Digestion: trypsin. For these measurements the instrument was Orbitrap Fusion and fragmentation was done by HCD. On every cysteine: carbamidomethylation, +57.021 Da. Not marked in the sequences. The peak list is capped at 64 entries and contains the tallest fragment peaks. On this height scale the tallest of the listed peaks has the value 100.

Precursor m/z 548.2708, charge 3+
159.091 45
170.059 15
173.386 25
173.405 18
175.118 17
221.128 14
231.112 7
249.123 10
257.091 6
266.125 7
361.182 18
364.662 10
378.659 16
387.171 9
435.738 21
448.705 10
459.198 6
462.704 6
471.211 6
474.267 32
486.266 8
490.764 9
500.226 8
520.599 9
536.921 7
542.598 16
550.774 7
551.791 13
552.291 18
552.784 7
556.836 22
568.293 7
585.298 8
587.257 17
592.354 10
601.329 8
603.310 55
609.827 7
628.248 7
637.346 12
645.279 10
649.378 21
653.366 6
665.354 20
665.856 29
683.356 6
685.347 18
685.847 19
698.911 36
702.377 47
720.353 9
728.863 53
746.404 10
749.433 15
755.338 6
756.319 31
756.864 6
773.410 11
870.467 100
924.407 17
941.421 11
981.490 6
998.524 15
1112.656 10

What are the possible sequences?
WSYAHQPAVELADR
Confidence in the match: 0.99

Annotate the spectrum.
{"870.467": "y8", "603.310": "y5", "728.863": "y13++", "702.377": "y6", "159.091": "imm W", "474.267": "y4", "435.738": "y8++", "685.847": "y12++ 13C", "361.182": "y3", "685.347": "y12++", "175.118": "y1", "924.407": "b8-NH3", "378.659": "b6-NH3++", "542.598": "parent-NH3+++", "998.524": "y9", "941.421": "b8", "773.410": "y7", "645.279": "b5", "490.764": "y9-H2O++", "720.353": "y13-NH3++", "387.171": "b6++", "500.226": "internal YAHQ", "585.298": "y5-H2O", "266.125": "internal HQ", "568.293": "y10++", "981.490": "y9-NH3", "471.211": "b8++", "459.198": "internal SYAH", "462.704": "b8-NH3++"}